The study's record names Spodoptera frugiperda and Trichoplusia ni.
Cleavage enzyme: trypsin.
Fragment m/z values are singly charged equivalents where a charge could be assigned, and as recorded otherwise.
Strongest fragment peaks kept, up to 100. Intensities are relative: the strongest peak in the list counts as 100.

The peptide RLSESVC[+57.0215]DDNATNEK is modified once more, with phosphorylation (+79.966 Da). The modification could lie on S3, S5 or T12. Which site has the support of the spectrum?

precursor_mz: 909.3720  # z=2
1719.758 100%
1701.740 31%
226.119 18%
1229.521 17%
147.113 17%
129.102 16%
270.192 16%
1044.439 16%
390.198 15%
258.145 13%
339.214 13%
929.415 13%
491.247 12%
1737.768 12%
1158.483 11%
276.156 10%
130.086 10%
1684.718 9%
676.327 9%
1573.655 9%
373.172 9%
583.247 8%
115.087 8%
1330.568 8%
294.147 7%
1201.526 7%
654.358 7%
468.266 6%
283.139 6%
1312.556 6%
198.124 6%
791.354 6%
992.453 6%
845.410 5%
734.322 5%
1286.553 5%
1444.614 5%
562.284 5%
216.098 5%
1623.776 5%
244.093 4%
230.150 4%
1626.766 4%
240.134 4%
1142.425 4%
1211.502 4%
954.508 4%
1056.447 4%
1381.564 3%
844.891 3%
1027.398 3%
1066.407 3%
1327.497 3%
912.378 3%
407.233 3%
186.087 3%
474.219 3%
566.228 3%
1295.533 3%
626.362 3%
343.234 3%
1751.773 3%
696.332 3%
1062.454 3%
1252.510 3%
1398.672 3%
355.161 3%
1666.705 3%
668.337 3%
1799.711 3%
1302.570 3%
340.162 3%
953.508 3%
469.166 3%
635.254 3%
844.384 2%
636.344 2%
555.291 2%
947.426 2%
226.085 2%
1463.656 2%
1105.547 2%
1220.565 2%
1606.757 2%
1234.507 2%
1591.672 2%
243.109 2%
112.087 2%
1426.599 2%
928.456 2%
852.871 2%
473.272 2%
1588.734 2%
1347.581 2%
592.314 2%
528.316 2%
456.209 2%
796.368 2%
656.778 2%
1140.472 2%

Ion evidence (b4 at 566.228, y11 at 1252.510 and y12 at 1381.564) fits S3, not S5. The ion evidence from y4 at 491.247, y10^2 at 583.247 and y6 at 676.327 matches a modified S3 and not a modification on T12. S3 is the site: RLS[+79.9663]ESVC[+57.0215]DDNATNEK.

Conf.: almost certain
Fragment annotation:
  112.09 imm. R-17
  129.10 y1-18
  130.09 y1-17
  147.11 y1
  186.09 internal-NA
  216.10 internal-TN
  244.09 internal-NE
  258.15 y2-18
  270.19 b2
  276.16 y2
  339.21 b3-98
  373.17 y3-17
  390.20 y3
  474.22 y4-17
  491.25 y4
  555.29 b5-98
  562.28 y5
  566.23 b4
  583.25 y10^2
  635.25 b5-18
  654.36 b6-98
  676.33 y6
  734.32 b6-18
  791.35 y7
  912.38 b7
  929.42 b8-98
  1027.40 b8
  1044.44 b9-98
  1066.41 y9
  1142.43 b9
  1158.48 b10-98
  1229.52 b11-98
  1234.51 y11-18
  1252.51 y11
  1327.50 b11
  1330.57 b12-98
  1381.56 y12
  1444.61 b13-98
  1573.66 b14-98